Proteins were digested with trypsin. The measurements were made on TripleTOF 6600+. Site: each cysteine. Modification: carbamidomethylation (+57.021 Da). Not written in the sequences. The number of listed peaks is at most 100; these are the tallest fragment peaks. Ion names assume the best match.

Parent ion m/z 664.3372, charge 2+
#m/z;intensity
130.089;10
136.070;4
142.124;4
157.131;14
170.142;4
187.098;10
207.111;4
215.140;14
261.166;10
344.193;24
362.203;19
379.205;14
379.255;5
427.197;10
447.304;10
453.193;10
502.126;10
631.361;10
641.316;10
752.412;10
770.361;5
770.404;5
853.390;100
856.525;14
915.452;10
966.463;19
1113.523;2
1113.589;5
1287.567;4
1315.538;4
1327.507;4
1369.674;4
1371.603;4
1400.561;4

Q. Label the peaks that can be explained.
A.
y7	853.390
b3-H2O	344.193
b3	362.203
y8	966.463
b2	215.140
y3	379.205
y7++	427.197
y5	641.316
y9	1113.523

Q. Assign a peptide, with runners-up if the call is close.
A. LTFLPDFDFGR
Certainty: 99%

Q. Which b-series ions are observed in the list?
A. b2 and b3.